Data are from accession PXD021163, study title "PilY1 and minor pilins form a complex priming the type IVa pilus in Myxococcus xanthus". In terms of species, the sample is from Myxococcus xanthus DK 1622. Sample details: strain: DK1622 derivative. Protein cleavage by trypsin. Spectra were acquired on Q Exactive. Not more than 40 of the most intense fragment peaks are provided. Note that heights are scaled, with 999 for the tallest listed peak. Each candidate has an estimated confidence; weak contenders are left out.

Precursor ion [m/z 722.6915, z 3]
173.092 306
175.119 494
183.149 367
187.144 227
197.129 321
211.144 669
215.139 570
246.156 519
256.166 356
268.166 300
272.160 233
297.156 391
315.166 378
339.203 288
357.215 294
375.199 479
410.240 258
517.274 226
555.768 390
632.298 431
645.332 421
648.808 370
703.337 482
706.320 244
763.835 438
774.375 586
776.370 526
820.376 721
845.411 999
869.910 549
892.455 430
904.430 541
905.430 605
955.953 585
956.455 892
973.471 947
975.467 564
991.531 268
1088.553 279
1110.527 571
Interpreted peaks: y1 +R (175.12), y2 +A (246.16), y3 +E (375.20), y6 +AAD (632.30), y7 +A (703.34), y8 +A (774.38), y9 +A (845.41), y10 +Q (973.47), y11 +H (1110.53), y11²⁺ (555.77), y12²⁺ +W (648.81), y13²⁺ +D (706.32), y14²⁺ +D (763.84), y15²⁺ +L (820.38), y16²⁺ +V (869.91), y17²⁺ +A (905.43), y18²⁺ +T (955.95), b3 +AAI (256.17), b4 +T (357.22), b4-H2O (339.20), b5-H2O (410.24), int(TA) (173.09), int(IT-CO) (187.14), int(IT-H2O) (197.13), int(IT) (215.14), int(TAV) (272.16), y18²⁺+i (956.46)
Top hit: AAITAVLDDWHQAAAAADEAR - 0.99
Chemical formula: C93H144N28O32; Precursor error: +1.2 ppm; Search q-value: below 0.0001; From protein: SnoaL-like domain-containing protein (MXAN_0825, Q1DE35); Residues: 40-60; Organism: Myxococcus xanthus; Stretches of unproven order: A1-I3, A16-D18